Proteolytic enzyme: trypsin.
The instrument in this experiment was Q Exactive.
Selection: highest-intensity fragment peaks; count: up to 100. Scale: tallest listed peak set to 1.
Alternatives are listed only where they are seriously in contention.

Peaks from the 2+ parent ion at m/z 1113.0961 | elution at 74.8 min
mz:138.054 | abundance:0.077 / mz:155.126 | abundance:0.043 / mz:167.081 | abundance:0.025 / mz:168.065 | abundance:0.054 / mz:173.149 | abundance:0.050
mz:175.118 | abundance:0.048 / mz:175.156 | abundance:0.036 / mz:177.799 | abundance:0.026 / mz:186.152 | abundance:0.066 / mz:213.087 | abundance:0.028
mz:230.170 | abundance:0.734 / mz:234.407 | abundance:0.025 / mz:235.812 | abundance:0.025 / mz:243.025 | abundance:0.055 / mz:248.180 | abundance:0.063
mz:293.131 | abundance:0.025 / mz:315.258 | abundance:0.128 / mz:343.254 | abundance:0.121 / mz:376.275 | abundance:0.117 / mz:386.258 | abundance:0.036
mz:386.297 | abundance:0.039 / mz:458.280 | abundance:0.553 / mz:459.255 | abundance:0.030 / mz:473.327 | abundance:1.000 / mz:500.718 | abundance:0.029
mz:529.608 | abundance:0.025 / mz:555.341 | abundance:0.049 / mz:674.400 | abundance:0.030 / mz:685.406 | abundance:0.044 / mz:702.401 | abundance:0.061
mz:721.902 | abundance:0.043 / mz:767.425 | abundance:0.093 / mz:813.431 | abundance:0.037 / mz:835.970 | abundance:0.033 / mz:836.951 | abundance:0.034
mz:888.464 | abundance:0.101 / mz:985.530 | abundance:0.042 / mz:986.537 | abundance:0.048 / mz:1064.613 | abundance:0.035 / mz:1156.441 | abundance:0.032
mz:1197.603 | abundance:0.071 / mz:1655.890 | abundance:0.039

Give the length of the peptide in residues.
Its length is 14 residues.

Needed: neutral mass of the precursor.
2224.178 Da, from (m/z − 1.00728) × 2.

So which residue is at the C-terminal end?
Lysine, written K.

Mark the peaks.
m/z 376.275: y1
m/z 473.327: y2
m/z 685.406: y4
m/z 343.254: b1
m/z 458.280: b2
m/z 702.401: b4
m/z 888.464: b6
m/z 721.902: b10-H3PO4^2
m/z 315.258: a1
m/z 213.087: int(DP)
m/z 230.170: tag ion

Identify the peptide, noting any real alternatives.
(+229.16)-LDPFADGGK(+229.16)T(+79.97)PDPK(+229.16), high, 99%

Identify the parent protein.
Splicing factor 3B subunit 1 (SF3B1, O75533), residues 133 to 146.